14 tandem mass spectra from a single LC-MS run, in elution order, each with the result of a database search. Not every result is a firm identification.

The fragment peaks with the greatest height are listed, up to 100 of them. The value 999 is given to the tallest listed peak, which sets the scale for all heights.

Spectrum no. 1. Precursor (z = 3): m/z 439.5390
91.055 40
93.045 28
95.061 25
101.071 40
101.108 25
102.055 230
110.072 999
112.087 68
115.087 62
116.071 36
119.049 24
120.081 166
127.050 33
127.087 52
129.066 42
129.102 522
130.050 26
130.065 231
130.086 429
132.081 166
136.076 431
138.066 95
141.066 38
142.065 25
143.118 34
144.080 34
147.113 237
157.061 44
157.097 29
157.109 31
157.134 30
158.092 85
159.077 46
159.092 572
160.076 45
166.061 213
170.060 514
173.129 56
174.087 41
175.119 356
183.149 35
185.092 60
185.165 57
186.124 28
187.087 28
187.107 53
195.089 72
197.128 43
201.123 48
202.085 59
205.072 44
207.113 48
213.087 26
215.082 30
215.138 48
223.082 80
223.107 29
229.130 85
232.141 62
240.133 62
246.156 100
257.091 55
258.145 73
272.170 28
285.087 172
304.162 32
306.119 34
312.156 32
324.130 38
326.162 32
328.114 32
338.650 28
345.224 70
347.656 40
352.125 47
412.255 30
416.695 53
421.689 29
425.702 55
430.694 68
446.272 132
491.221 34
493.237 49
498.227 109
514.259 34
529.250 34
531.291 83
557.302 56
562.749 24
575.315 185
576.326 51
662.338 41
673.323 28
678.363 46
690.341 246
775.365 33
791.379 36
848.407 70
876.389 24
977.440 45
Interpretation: (+27.99)-HGEWRPSYEK 0.80
Peak identities:
- 101.108: K immonium
- 102.055: E immonium
- 110.072: H immonium
- 112.087: R-17 immonium
- 129.102: y1-18
- 130.086: y1-17
- 136.076: Y immonium
- 138.066: a1
- 147.113: y1
- 159.092: W immonium
- 166.061: b1
- 195.089: a2
- 205.072: b2-18
- 223.082: b2
- 258.145: y2-18
- 312.156: y5^2
- 324.130: a3
- 338.650: b5-18^2
- 347.656: b5^2
- 352.125: b3
- 430.694: b7-18^2
- 529.250: internal-GEWR

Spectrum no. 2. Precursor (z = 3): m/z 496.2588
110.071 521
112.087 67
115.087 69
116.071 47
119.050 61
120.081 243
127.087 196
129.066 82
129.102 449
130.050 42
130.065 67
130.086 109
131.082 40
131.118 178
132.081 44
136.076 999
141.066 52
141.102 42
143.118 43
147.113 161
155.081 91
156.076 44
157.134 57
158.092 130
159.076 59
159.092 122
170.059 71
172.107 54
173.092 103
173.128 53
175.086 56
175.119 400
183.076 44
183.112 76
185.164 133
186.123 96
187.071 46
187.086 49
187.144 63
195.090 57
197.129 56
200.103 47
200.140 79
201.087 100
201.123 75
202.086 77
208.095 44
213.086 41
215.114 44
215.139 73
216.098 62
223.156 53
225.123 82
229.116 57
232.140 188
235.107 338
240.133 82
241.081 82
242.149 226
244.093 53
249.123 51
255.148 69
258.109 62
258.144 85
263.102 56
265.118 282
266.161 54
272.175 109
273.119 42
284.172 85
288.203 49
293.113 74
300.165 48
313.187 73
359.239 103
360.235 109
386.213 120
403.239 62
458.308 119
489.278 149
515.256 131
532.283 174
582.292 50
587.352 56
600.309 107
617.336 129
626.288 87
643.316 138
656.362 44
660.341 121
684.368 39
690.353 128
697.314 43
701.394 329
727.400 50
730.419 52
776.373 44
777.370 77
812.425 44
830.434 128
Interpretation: IQAEGTNLQEK(+43.01)GR 0.90
Mods: carbamylation on K11; Elemental formula: C60H103N21O23; Calculated mass: 1485.7536 Da; Share of listed intensity explained: 19%; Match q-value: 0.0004
Peak identities:
- 112.087: R-17 immonium
- 158.092: y1-17
- 175.119: y1
- 215.114: y2-17
- 225.123: b2-17
- 232.140: y2
- 242.149: b2
- 313.187: b3
- 386.213: y3-17
- 403.239: y3
- 515.256: y4-17
- 532.283: y4
- 582.292: b6-18
- 643.316: y5-17
- 660.341: y5
- 697.314: b7-17

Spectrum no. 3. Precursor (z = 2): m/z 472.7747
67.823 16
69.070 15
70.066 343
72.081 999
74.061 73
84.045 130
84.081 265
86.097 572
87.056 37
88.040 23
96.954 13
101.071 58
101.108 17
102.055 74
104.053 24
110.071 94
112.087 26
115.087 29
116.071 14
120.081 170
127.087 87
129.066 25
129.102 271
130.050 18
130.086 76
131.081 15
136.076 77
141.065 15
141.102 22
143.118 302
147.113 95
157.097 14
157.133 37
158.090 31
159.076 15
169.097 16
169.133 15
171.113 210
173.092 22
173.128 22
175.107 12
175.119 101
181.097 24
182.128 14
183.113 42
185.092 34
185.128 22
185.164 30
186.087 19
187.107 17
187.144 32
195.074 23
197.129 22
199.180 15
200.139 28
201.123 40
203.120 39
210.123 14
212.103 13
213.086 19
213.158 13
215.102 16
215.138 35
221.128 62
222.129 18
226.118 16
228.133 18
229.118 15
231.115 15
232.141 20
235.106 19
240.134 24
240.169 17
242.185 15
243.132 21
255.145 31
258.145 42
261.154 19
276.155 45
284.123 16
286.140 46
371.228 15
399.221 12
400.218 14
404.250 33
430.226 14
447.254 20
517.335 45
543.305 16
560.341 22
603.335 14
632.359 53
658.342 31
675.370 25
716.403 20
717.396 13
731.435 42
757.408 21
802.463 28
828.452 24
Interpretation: VAVDLK(+43.01)EK 0.50 or (+43.01)-VAVDLKEK 0.20
Peak identities, taking the likeliest candidate:
- 72.081: V immonium
- 84.045: E-18 immonium
- 84.081: K-17 immonium
- 86.097: L/I immonium
- 88.040: D immonium
- 101.108: K immonium
- 102.055: E immonium
- 129.102: y1-18
- 130.086: y1-17
- 143.118: a2
- 147.113: y1
- 171.113: b2
- 187.107: internal-VD-28
- 201.123: internal-DL-28
- 215.102: internal-VD
- 229.118: internal-DL
- 242.185: a3
- 258.145: y2-18
- 276.155: y2
- 286.140: internal-AVD
- 399.221: internal-AVDL
- 400.218: internal-DLK(+43.01)
- 430.226: y3-17
- 447.254: y3
- 543.305: y4-17
- 560.341: y4
- 658.342: y5-17
- 675.370: y5
- 757.408: y6-17
- 828.452: y7-17

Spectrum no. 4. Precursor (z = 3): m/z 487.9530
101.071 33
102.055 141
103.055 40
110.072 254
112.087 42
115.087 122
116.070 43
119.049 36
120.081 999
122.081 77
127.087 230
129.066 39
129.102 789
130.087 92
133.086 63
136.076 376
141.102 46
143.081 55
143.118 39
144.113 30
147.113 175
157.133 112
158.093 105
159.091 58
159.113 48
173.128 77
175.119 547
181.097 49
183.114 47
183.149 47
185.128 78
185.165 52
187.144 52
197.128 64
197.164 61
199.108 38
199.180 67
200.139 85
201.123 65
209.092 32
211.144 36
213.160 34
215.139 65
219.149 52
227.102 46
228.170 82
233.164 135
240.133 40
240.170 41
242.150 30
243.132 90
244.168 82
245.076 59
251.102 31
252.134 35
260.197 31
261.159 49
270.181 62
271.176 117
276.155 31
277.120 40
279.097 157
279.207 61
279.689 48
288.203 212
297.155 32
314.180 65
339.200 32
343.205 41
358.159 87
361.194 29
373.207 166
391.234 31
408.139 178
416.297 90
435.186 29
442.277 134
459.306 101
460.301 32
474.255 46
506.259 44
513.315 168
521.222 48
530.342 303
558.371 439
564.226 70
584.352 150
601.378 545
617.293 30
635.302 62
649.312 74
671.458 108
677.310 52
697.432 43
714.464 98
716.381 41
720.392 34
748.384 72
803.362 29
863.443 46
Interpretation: VKYDELLAAK(+43.01)LR 0.90
Mods: carbamylation on K10; Elemental formula: C66H112N18O19; Calculated mass: 1460.8351 Da; Share of listed intensity explained: 36%; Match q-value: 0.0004
Peak identities:
- 102.055: E immonium
- 112.087: R-17 immonium
- 136.076: Y immonium
- 158.093: y1-17
- 175.119: y1
- 211.144: b2-17
- 228.170: b2
- 271.176: y2-17
- 288.203: y2
- 314.180: internal-AAK(+43.01)
- 358.159: internal-DEL
- 391.234: b3
- 408.139: internal-YDE
- 442.277: y3-17
- 459.306: y3
- 506.259: b4
- 513.315: y4-17
- 521.222: internal-YDEL
- 530.342: y4
- 584.352: y5-17
- 601.378: y5
- 617.293: b5-18
- 635.302: b5
- 697.432: y6-17
- 714.464: y6
- 720.392: a6
- 748.384: b6

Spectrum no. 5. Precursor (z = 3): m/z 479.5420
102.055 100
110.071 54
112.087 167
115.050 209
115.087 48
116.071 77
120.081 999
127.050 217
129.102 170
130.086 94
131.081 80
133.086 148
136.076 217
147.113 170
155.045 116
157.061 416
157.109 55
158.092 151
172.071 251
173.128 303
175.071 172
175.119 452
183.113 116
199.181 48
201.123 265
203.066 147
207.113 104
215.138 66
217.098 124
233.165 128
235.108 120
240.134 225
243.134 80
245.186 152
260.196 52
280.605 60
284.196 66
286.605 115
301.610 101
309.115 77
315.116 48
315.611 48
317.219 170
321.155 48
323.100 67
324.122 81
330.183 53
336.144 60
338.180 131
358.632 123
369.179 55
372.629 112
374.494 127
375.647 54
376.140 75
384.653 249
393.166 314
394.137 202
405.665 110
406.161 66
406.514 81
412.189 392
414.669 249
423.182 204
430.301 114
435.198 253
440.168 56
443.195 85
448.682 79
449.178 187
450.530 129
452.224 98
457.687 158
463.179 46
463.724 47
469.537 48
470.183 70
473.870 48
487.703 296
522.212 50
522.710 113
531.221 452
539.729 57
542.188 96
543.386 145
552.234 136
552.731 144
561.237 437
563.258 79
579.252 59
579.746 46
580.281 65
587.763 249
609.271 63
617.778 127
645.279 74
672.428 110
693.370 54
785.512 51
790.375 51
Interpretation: SDLFENLQNYR + a calcium ion in place of two protons (+37.947 Da) (site open) 0.90
Peak identities:
- 112.087: R-17 immonium
- 120.081: F immonium
- 136.076: Y immonium
- 157.109: y1-18
- 158.092: y1-17
- 175.071: a2
- 175.119: y1
- 203.066: b2
- 321.155: y2-17
- 338.180: y2
- 374.494: y8^3
- 412.189: y9^3
- 435.198: y3-17
- 450.530: y10^3
- 452.224: y3
- 473.870: p-17^3
- 487.703: y7^2
- 542.188: internal-LFE(+37.95)N
- 552.234: y8-18^2
- 552.731: y8-18^2 M+1
- 561.237: y8^2
- 563.258: y4-17
- 580.281: y4
- 609.271: y9-17^2
- 617.778: y9^2
- 693.370: y5

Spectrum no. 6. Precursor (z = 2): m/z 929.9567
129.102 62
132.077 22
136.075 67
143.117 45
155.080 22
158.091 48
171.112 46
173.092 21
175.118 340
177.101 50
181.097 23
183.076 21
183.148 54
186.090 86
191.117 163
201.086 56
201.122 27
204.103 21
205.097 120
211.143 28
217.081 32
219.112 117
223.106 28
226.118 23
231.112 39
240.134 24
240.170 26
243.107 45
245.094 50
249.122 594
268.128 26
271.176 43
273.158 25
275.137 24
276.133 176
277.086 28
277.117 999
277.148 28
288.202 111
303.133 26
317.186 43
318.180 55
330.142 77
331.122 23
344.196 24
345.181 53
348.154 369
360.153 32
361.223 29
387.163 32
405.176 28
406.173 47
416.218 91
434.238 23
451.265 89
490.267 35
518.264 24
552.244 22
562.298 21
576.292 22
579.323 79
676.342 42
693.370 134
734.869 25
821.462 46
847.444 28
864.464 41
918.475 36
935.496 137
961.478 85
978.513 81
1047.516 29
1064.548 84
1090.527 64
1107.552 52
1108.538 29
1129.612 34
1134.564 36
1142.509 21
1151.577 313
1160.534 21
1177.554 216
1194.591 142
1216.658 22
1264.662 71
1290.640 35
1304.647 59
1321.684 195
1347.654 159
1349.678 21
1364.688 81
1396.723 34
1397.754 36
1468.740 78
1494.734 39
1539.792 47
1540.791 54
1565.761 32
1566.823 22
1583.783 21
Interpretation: no peptide assigned

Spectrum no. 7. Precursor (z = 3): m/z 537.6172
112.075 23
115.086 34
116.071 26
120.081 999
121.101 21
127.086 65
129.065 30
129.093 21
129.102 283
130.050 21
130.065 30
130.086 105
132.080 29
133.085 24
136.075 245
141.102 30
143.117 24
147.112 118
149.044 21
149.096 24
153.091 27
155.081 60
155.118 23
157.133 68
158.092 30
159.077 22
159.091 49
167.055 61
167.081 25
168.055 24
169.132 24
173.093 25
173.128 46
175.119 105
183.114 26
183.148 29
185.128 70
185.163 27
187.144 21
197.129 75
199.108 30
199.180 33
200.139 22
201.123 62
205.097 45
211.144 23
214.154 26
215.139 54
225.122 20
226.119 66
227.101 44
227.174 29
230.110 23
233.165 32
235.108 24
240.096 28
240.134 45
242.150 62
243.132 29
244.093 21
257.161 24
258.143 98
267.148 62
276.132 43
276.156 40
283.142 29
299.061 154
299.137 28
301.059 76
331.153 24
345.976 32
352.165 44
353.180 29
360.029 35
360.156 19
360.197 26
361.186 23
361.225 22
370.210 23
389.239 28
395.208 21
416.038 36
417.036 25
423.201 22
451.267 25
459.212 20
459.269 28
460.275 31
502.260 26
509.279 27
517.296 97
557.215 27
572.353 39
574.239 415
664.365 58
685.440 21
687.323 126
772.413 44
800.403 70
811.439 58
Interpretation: R(+14.02)C(+57.02)QDLLFFGALEK 0.90
Mods: methylation on R1 and carbamidomethylation on C2; Elemental formula: C73H115N19O20S; Calculated mass: 1609.8286 Da; Share of listed intensity explained: 56%; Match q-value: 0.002
Peak identities:
- 120.081: F immonium
- 129.065: internal-GA
- 129.102: y1-18
- 130.086: y1-17
- 147.112: y1
- 157.133: internal-AL-28
- 185.128: internal-AL
- 199.180: internal-LL-28
- 205.097: internal-FG
- 215.139: internal-LE-28
- 225.122: internal-LE-18
- 227.174: internal-LL
- 230.110: b3^2
- 242.150: internal-GAL
- 243.132: internal-LE
- 244.093: internal-QD
- 258.143: y2-18
- 276.132: internal-FGA
- 276.156: y2
- 331.153: b2
- 352.165: internal-FFG
- 389.239: y3
- 423.201: internal-FFGA
- 459.212: b3
- 460.275: y4
- 517.296: y5
- 557.215: b4-17
- 574.239: b4
- 664.365: y6
- 687.323: b5
- 772.413: a6
- 800.403: b6
- 811.439: y7

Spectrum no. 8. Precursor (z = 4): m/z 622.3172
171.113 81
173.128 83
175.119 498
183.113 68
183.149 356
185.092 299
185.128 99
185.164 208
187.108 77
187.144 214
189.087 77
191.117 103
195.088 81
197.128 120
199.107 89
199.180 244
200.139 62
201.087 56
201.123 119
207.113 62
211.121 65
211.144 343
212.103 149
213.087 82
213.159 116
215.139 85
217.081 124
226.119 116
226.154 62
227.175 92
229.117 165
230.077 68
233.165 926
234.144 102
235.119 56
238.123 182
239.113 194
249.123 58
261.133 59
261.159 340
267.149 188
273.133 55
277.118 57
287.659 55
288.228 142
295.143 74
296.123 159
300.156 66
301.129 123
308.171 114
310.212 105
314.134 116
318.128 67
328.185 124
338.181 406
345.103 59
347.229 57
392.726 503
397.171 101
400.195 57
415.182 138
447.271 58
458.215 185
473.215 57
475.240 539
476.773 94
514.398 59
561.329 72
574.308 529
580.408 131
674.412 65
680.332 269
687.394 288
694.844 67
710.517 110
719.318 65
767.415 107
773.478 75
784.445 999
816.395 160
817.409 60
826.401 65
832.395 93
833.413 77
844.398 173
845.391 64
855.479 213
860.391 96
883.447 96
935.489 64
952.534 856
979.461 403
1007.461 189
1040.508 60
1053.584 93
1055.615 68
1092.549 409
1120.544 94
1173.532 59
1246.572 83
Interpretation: none found

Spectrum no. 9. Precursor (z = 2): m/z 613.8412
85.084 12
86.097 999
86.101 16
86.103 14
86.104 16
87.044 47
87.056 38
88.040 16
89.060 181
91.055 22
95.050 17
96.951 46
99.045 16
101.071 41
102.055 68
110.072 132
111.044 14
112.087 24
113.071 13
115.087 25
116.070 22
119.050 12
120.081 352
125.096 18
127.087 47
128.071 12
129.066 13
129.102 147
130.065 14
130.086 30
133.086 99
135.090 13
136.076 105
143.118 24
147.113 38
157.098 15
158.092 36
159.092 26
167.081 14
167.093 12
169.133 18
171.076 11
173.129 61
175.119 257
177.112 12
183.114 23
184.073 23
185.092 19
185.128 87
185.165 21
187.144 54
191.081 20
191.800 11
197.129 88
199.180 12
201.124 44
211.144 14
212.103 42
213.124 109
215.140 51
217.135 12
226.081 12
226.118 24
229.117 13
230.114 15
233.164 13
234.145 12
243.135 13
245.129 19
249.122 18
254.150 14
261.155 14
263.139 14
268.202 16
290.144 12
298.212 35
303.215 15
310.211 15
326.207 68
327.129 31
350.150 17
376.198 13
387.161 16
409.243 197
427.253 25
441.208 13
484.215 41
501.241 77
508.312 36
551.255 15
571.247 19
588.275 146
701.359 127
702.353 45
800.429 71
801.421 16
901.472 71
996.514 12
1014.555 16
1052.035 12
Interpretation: (+27.99)-AILTVLSPNDR 0.85
Mods: formylation on the N-terminus; Elemental formula: C53H91N15O18; Calculated mass: 1225.6667 Da; Share of listed intensity explained: 58%; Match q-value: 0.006
Peak identities:
- 86.097: L/I immonium
- 87.056: N immonium
- 88.040: D immonium
- 112.087: R-17 immonium
- 157.098: internal-SP-28
- 158.092: y1-17
- 167.081: internal-SP-18
- 173.129: internal-TV-28
- 175.119: y1
- 183.114: internal-TV-18
- 185.092: internal-SP
- 185.128: a2
- 187.144: internal-LT-28
- 197.129: internal-LT-18
- 201.124: internal-TV
- 212.103: internal-PN
- 213.124: b2
- 215.140: internal-LT
- 290.144: y2
- 298.212: a3
- 326.207: b3
- 327.129: internal-PND
- 387.161: y3-17
- 409.243: b4-18
- 427.253: b4
- 484.215: y4-17
- 501.241: y4
- 508.312: b5-18
- 571.247: y5-17
- 588.275: y5
- 701.359: y6
- 800.429: y7
- 901.472: y8
- 1014.555: y9

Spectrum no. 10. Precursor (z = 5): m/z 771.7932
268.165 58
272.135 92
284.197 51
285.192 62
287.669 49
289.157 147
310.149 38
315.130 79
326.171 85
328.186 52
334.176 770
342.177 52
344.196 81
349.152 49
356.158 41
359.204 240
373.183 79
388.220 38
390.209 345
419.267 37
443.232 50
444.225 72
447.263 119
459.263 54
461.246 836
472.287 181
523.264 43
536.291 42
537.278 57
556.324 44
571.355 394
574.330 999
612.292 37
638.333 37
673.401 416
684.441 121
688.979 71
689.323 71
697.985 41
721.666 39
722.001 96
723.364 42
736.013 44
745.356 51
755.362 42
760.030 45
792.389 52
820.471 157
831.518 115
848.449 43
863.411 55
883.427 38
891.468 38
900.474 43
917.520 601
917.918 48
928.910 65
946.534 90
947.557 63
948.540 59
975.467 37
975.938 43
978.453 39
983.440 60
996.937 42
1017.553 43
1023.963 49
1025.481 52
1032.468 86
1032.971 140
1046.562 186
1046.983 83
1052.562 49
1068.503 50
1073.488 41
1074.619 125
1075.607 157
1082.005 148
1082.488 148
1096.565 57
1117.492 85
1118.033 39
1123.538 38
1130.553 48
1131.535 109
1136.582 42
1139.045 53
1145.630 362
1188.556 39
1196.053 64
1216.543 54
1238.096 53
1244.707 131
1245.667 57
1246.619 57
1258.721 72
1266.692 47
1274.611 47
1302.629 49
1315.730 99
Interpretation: AYVIVNDSC(+57.02)YHQLVSHWLNTHAVVEPFVIATNR with an M+2 precursor 0.80 or AYVIVN(+0.98)DSC(+57.02)YHQLVSHWLNTHAVVEPFVIATNR with an M+1 precursor 0.05
Peak identities, taking the likeliest candidate:
- 272.135: y2-17
- 284.197: internal-VIA
- 287.669: y5^2
- 310.149: internal-THA
- 326.171: internal-VEP
- 328.186: internal-VVE
- 334.176: b3
- 344.196: internal-PFV
- 373.183: y3-17
- 390.209: y3
- 419.267: a4
- 443.232: y4-18
- 447.263: b4
- 459.263: y8^2
- 461.246: y4
- 556.324: y5-18
- 574.330: y5
- 673.401: y6
- 820.471: y7
- 917.520: y8
- 1046.562: y9
- 1052.562: y18^2
- 1145.630: y10
- 1244.707: y11
- 1315.730: y12

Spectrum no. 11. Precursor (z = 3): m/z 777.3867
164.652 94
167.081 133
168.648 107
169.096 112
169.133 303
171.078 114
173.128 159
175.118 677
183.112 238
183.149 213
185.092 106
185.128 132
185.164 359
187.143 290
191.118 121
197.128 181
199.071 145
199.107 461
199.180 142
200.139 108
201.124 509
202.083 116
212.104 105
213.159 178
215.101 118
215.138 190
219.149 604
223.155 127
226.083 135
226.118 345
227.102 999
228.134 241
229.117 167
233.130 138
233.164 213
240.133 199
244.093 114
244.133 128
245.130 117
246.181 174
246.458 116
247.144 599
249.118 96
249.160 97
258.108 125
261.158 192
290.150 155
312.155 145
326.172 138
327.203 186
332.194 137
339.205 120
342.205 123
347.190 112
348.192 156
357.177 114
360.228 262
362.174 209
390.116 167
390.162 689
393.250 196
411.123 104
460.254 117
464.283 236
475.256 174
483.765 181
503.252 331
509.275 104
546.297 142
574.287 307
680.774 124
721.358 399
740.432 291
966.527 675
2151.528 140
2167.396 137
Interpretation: VFIMDNC(+57.02)EELIPEYLAFVK 0.90
Mods: carbamidomethylation on C7; Elemental formula: C108H164N22O31S2; Calculated mass: 2329.1374 Da; Share of listed intensity explained: 33%; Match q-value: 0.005
Peak identities:
- 197.128: y3^2
- 219.149: a2
- 246.181: y2
- 247.144: b2
- 332.194: internal-LAF
- 348.192: internal-YLA
- 360.228: b3
- 390.162: internal-PEY
- 393.250: y3
- 464.283: y4
- 475.256: y8-17^2
- 483.765: y8^2
- 503.252: internal-IPEY
- 574.287: internal-PEYLA
- 721.358: internal-PEYLAF
- 740.432: y6
- 966.527: y8

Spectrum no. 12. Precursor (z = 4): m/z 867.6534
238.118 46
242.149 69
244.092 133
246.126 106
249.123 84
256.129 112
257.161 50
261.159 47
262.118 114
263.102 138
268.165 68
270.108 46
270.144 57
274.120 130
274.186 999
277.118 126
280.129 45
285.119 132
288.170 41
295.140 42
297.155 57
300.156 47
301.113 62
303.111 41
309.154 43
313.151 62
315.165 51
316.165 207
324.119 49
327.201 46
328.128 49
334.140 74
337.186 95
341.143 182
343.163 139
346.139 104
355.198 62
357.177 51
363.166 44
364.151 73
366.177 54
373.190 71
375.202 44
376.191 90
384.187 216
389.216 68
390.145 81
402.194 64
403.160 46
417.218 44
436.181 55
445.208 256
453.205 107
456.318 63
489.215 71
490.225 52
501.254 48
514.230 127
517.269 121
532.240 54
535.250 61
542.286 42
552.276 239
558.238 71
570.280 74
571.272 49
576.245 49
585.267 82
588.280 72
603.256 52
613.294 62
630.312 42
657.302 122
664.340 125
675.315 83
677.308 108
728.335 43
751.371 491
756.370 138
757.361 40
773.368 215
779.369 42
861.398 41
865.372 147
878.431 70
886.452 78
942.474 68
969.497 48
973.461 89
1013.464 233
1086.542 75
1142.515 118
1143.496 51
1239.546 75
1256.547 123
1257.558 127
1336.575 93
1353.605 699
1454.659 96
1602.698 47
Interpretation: SVSQC(+57.02)VIPAFESAFDLNFTPNEFDSFQDVR with an M+1 precursor 0.85 or SVSQC(+57.02)IVPAFESAFDLNFTPNEFDSFQDVR with an M+1 precursor 0.05
Mods: carbamidomethylation on C5; Elemental formula: C155H224N38O51S; Calculated mass: 3465.5823 Da; Share of listed intensity explained: 55%; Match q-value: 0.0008
Peak identities, taking the likeliest candidate:
- 256.129: b3-18
- 257.161: y2-17
- 274.186: y2
- 295.140: internal-TPN-18
- 297.155: internal-VSQ-18
- 313.151: internal-TPN
- 315.165: internal-VSQ
- 316.165: internal-PAF
- 334.140: internal-AFD
- 341.143: internal-PNE
- 343.163: internal-DLN
- 346.139: internal-FES-18
- 363.166: internal-NFT
- 364.151: internal-FES
- 373.190: internal-C(+57.02)VI
- 375.202: internal-LNF
- 376.191: y6^2
- 384.187: b4-18
- 389.216: y3
- 402.194: b4
- 445.208: internal-PAFE
- 490.225: internal-FDLN
- 517.269: y4
- 532.240: internal-PAFES
- 664.340: y5
- 677.308: y11^2
- 751.371: y6
- 756.370: b7-18
- 757.361: b7-17
- 942.474: b9
- 1013.464: y8
- 1142.515: y9
- 1239.546: y10-17
- 1256.547: y10
- 1257.558: y10 M+1
- 1336.575: y11-17
- 1353.605: y11
- 1454.659: y12

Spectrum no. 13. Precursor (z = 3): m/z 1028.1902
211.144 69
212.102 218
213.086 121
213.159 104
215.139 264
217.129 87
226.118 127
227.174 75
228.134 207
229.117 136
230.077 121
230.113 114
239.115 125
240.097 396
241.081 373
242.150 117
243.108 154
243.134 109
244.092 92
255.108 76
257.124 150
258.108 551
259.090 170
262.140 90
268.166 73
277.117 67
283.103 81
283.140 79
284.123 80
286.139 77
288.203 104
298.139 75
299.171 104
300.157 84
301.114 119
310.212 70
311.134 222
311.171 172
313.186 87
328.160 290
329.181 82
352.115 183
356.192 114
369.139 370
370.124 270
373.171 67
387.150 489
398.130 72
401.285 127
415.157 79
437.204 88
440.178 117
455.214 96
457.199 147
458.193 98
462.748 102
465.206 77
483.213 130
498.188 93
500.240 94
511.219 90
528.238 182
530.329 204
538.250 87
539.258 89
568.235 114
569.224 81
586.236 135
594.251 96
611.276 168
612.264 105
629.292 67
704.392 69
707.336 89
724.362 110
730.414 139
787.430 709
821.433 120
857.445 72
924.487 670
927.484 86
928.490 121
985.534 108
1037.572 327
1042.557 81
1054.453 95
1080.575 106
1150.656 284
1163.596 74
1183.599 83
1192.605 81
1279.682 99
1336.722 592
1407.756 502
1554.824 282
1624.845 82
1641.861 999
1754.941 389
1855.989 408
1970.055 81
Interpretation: AQQEEIGDGANLTISFAGELLHGAEELIR with an M+1 precursor 0.95 or AQQEEIGDGAN(+0.98)LTISFAGELLHGAEELIR 0.05
Mods: none; Elemental formula: C133H213N37O47; Calculated mass: 3080.5415 Da; Share of listed intensity explained: 68%; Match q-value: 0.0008
Peak identities, taking the likeliest candidate:
- 215.139: internal-LT
- 227.174: internal-LL
- 228.134: internal-NL
- 230.077: internal-GDG
- 230.113: internal-QE-28
- 240.097: internal-QE-18
- 241.081: internal-EE-18
- 243.108: internal-GAN
- 243.134: internal-EI
- 244.092: internal-DGA
- 257.124: internal-QQ
- 258.108: internal-QE
- 259.090: internal-EE
- 286.139: internal-IGD
- 288.203: y2
- 299.171: internal-ANL
- 300.157: internal-EIG
- 301.114: internal-GDGA
- 311.134: b3-17
- 311.171: internal-NLT-18
- 328.160: b3
- 329.181: internal-NLT
- 356.192: internal-GANL
- 369.139: internal-QEE-18
- 387.150: internal-QEE
- 401.285: y3
- 440.178: b4-17
- 457.199: b4
- 462.748: y8^2
- 530.329: y4
- 568.235: b5-18
- 569.224: b5-17
- 730.414: y6
- 787.430: y7
- 821.433: y15^2
- 924.487: y8
- 928.490: y17^2
- 1037.572: y9
- 1150.656: y10
- 1163.596: y22^2
- 1183.599: y23-17^2
- 1336.722: y12
- 1407.756: y13
- 1554.824: y14
- 1641.861: y15
- 1754.941: y16
- 1855.989: y17

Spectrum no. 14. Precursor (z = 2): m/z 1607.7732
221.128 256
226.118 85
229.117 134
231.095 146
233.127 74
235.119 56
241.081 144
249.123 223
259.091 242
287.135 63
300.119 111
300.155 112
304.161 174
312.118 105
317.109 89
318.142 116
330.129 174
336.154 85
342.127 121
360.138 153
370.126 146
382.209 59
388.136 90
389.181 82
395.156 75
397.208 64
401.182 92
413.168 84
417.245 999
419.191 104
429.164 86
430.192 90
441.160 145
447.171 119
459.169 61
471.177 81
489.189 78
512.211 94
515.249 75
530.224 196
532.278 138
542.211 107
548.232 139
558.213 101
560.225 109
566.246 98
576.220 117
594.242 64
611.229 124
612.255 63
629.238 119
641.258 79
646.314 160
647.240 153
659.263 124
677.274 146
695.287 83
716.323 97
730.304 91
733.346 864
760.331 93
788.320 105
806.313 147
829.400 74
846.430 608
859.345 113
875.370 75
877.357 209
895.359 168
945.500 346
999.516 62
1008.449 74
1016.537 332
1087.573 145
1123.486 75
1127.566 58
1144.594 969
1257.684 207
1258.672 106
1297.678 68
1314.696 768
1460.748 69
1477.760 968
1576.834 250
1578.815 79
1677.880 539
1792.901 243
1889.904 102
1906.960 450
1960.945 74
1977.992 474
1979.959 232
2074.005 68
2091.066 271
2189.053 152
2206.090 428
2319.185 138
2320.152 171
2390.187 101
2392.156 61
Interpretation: TFSTEEEAIDLANDTVYGLGAAVISNDLER with an M+1 precursor 0.99
Mods: none; Elemental formula: C138H217N35O53; Calculated mass: 3212.5361 Da; Share of listed intensity explained: 78%; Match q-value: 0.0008
Peak identities:
- 221.128: a2
- 229.117: internal-ID
- 231.095: internal-TE
- 241.081: internal-EE-18
- 249.123: b2
- 259.091: internal-EE
- 287.135: y2-17
- 300.155: internal-AID
- 304.161: y2
- 312.118: internal-EEA-18
- 317.109: internal-SND
- 318.142: b3-18
- 330.129: internal-EEA
- 336.154: b3
- 342.127: internal-TEE-18
- 360.138: internal-TEE
- 370.126: internal-EEE-18
- 388.136: internal-EEE
- 417.245: y3
- 419.191: b4-18
- 430.192: internal-NDTV
- 447.171: internal-STEE
- 459.169: internal-EEEA
- 515.249: y4-17
- 532.278: y4
- 548.232: b5-18
- 566.246: b5
- 646.314: y5
- 677.274: b6-18
- 695.287: b6
- 716.323: y6-17
- 733.346: y6
- 806.313: b7-18
- 829.400: y7-17
- 846.430: y7
- 877.357: b8-18
- 895.359: b8
- 945.500: y8
- 999.516: y9-17
- 1008.449: b9
- 1016.537: y9
- 1087.573: y10
- 1123.486: b10
- 1127.566: y11-17
- 1144.594: y11
- 1257.684: y12
- 1297.678: y13-17
- 1314.696: y13
- 1460.748: y14-17
- 1477.760: y14
- 1576.834: y15
- 1677.880: y16
- 1792.901: y17
- 1889.904: y18-17
- 1906.960: y18
- 1960.945: y19-17
- 1977.992: y19
- 2091.066: y20
- 2189.053: y21-17
- 2206.090: y21
- 2319.185: y22

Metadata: The digest was prepared with trypsin. Ions fragmented via HCD.